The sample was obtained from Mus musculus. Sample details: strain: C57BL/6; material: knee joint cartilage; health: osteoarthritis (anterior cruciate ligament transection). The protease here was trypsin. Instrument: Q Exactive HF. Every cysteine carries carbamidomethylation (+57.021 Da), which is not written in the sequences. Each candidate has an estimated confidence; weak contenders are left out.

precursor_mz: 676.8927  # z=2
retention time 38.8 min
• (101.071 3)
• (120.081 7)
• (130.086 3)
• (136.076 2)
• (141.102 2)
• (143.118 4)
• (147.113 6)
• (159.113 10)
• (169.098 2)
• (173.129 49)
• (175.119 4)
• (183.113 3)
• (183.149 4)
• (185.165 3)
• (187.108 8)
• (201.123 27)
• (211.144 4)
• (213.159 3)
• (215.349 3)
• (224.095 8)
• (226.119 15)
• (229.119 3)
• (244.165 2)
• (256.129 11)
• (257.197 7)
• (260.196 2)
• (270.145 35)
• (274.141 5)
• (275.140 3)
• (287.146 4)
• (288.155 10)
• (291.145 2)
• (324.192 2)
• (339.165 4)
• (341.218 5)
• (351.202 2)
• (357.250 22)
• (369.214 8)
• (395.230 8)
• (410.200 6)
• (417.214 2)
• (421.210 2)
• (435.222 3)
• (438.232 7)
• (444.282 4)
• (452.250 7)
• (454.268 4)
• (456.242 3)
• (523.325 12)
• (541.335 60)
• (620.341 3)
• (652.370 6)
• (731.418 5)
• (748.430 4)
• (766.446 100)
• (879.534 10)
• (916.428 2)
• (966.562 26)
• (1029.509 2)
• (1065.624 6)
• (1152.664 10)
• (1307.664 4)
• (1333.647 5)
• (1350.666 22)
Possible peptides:
#1 SLSVSIPQPSPLK [very strong, 99%]
Mods: none
Elemental formula: C61H105N15O19
Theoretical neutral mass: 1351.7711 Da
Mass error: -0.2 ppm
Share of listed intensity explained: 78%
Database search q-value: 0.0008
From protein: Aggrecan core protein (Acan, Q61282)
Species: Mus musculus
Measured neutral mass: 1351.771 Da
Peptide ends: one end was not made by the enzyme
Residues whose order the peaks leave open: S1-L2, P7-Q8
Explained peaks: imm(Q) (101.071), y1-NH3 (130.086), y1 (147.113), internal-SV-CO (159.113), internal-SV-H2O (169.098), a2 (173.129), b2-H2O (183.113), internal-IP-CO (183.149), internal-SV (187.108), b2 (201.123), internal-IP (211.144), internal-PQ (226.119), internal-SVS-H2O (256.129), y2 (260.196), b3-H2O (270.145), internal-SVS (274.141), b3 (288.155), y3 (357.250), b4-H2O (369.214), internal-PSPL (395.230), internal-PQPS (410.200), y4 (444.282), b5-H2O (456.242), y5-H2O (523.325), y5 (541.335), internal-PQPSPL (620.341), y6-NH3 (652.370), y7-H2O (748.430), y7 (766.446), y8 (879.534), y9 (966.562), y10 (1065.624), y11 (1152.664)